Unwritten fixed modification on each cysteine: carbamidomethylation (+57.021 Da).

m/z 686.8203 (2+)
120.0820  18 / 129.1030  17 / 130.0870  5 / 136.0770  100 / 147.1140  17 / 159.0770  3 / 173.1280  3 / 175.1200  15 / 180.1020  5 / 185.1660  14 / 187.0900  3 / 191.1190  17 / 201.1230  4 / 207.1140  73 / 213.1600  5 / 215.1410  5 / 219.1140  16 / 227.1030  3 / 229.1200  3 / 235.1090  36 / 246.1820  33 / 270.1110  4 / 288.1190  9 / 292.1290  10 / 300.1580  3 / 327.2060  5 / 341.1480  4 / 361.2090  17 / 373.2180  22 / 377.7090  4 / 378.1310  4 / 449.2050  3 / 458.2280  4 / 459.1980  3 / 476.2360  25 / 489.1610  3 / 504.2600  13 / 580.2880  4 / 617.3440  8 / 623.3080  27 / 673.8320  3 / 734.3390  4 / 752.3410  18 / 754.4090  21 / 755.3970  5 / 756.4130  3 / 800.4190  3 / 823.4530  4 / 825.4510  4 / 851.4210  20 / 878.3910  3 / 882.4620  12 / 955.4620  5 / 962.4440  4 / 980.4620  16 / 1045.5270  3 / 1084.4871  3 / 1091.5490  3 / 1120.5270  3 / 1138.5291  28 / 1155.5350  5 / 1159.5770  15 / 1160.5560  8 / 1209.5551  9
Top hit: YAGTEVEFN(+0.98)DVK, probability 99%
Calculated monoisotopic mass: 1371.6194 Da; Precursor mass error: +4.8 ppm; Backbone bonds with an ion: 11 of 11; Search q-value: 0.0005; Neutral mass: 1371.626 Da
Ion assignments: imm(Y) (136.0770), a2 (207.1140), b2 (235.1090), y2 (246.1820), y10 (1138.5291), y5 (623.3080), y4 (476.2360), y7 (851.4210), y6 (752.3410), imm(F) (120.0820), y3 (361.2090), y1-18 (129.1030), y1 (147.1140), y8 (980.4620), b3 (292.1290), int GTE (288.1190), y11 (1209.5551), y1-17 (130.0870), int GTE-18 (270.1110), y6-18 (734.3390), int FN(+0.98)D (378.1310), int EV-28 (201.1230), y4-18 (458.2280), y8-18 (962.4440), y10-18 (1120.5270), int EV (229.1200), int GT (159.0770)

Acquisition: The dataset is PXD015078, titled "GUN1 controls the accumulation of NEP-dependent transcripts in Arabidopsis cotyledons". In terms of species, the sample is from Arabidopsis thaliana. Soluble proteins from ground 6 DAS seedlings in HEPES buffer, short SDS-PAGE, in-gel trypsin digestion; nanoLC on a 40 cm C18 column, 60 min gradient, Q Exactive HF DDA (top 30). Sample details: strain: Col-0; genotype: wild type; material: seedlings (cotyledons); treatment: lincomycin; time: 6 days after sowing; extract: soluble protein fraction. The enzyme used for digestion was trypsin.